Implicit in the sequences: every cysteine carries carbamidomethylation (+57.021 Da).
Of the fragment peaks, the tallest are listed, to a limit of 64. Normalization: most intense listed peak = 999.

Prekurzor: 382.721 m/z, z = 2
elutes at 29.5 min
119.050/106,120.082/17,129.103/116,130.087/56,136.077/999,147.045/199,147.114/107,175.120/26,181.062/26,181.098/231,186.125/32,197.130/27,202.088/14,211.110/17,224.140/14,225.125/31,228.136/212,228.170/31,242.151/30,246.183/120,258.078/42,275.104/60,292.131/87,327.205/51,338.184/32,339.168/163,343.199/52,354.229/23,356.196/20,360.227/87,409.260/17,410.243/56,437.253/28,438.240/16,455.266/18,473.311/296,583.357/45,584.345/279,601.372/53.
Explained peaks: 147.114 y1 +K, 246.183 y2 +V, 360.227 y3 +N, 473.311 y4 +L, 601.372 y5 +Q, 292.131 b2 +YQ, 129.103 y1-H2O, 130.087 y1-NH3, 343.199 y3-NH3, 584.345 y5-NH3, 275.104 b2-NH3, 228.136 LN internal, 242.151 QL internal, 327.205 LNV internal, 356.196 QLN internal, 455.266 QLNV internal, 136.077 imm Y
Call: YQLNVK
Confidence: 99%
Modifications: none; Molecular formula: C35H57N9O10; Species: Homo sapiens; Residues whose order the peaks leave open: none

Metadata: The sample was sourced from Homo sapiens. Digestion was done with trypsin. Fragmentation by HCD.